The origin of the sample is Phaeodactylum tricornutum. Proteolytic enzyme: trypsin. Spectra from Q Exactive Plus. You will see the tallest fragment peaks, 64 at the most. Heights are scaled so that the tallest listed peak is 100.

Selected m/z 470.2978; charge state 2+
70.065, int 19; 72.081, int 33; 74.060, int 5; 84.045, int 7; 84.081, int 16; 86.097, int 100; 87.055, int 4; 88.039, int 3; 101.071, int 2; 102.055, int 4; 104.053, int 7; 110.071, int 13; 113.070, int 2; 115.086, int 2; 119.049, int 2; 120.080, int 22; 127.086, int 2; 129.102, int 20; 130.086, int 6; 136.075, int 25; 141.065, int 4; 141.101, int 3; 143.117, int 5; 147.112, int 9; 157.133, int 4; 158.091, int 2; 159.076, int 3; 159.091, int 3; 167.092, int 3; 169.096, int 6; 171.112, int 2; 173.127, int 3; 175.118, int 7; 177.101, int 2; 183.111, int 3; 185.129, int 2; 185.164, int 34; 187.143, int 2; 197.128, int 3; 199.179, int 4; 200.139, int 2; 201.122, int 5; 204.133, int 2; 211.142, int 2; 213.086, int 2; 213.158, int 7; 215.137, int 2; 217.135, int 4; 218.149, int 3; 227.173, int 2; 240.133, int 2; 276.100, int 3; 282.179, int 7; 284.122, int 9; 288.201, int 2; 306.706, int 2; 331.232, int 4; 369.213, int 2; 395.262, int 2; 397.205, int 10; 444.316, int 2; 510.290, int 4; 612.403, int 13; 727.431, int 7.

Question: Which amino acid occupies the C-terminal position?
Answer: The residue is lysine (K).

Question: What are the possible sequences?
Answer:
  LVDPALIAK	99%

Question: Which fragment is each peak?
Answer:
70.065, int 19 immonium P; 72.081, int 33 immonium V; 74.060, int 5 ?; 84.045, int 7 ?; 84.081, int 16 immonium K-17; 86.097, int 100 immonium L/I; 87.055, int 4 ?; 88.039, int 3 immonium D; 101.071, int 2 ?; 102.055, int 4 ?; 104.053, int 7 ?; 110.071, int 13 ?; 113.070, int 2 ?; 115.086, int 2 ?; 119.049, int 2 ?; 120.080, int 22 ?; 127.086, int 2 ?; 129.102, int 20 y1-18; 130.086, int 6 y1-17; 136.075, int 25 ?; 141.065, int 4 ?; 141.101, int 3 internal-PA-28; 143.117, int 5 ?; 147.112, int 9 y1; 157.133, int 4 internal-AL-28; 158.091, int 2 ?; 159.076, int 3 ?; 159.091, int 3 ?; 167.092, int 3 ?; 169.096, int 6 internal-PA; 171.112, int 2 ?; 173.127, int 3 ?; 175.118, int 7 ?; 177.101, int 2 ?; 183.111, int 3 ?; 185.129, int 2 internal-AL; 185.164, int 34 a2; 187.143, int 2 ?; 197.128, int 3 ?; 199.179, int 4 internal-LI-28; 200.139, int 2 y2-18; 201.122, int 5 y2-17; 204.133, int 2 ?; 211.142, int 2 ?; 213.086, int 2 internal-DP; 213.158, int 7 b2; 215.137, int 2 ?; 217.135, int 4 ?; 218.149, int 3 y2; 227.173, int 2 internal-LI; 240.133, int 2 ?; 276.100, int 3 ?; 282.179, int 7 internal-PAL; 284.122, int 9 internal-DPA; 288.201, int 2 ?; 306.706, int 2 y6^2; 331.232, int 4 y3; 369.213, int 2 ?; 395.262, int 2 internal-PALI; 397.205, int 10 internal-DPAL; 444.316, int 2 y4; 510.290, int 4 ?; 612.403, int 13 y6; 727.431, int 7 y7.

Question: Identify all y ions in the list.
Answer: y1, y2, y3, y4, y6 and y7.